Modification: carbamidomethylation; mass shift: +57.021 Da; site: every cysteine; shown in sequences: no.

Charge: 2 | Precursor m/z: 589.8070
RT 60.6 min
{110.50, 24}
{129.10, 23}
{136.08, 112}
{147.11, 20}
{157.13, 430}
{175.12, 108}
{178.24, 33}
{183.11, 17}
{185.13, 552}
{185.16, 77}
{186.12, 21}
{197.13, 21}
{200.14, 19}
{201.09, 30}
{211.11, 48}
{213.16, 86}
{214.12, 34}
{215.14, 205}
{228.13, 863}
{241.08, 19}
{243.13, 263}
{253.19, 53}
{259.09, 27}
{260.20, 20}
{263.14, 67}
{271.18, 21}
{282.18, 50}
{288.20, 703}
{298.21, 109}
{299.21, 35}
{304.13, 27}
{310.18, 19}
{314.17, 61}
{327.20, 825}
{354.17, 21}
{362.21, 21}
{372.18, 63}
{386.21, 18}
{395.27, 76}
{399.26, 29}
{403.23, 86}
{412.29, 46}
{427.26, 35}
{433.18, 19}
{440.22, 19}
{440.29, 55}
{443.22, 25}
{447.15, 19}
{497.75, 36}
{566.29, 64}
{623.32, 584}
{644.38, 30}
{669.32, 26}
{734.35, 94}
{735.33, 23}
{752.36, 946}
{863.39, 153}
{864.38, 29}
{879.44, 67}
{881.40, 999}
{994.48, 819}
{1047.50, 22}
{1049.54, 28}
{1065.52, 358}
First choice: LALEEGYDLR
How sure: 99%
Modifications: none; Elemental formula: C52H83N13O18; Theoretical neutral mass: 1177.5979 Da; Mass error: +1.3 ppm; Share of listed intensity explained: 71%; Bond coverage: 9 of 9; Observed mass: 1177.599 Da; Order not fixed by the main ion series: none
Interpreted peaks:
- imm Y, 136.08
- a2, 157.13
- y1, 175.12
- b2, 185.13
- int LE-CO, 215.14
- int LE, 243.13
- y2-NH3, 271.18
- y2, 288.20
- b3, 298.21
- int ALE, 314.17
- int LEE-H2O, 354.17
- int LEE, 372.18
- y3-NH3, 386.21
- a4, 399.26
- y3, 403.23
- b4, 427.26
- int ALEE, 443.22
- y8^2, 497.75
- y4, 566.29
- y5, 623.32
- y6-H2O, 734.35
- y6-NH3, 735.33
- y6, 752.36
- y7-H2O, 863.39
- y7-NH3, 864.38
- y7, 881.40
- y8, 994.48
- y9-H2O, 1047.50
- y9, 1065.52

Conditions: This one is from Moorella thermoacetica ATCC 39073. Proteolysis was carried out with trypsin. Instrument: Orbitrap Fusion Lumos; fragmentation: HCD.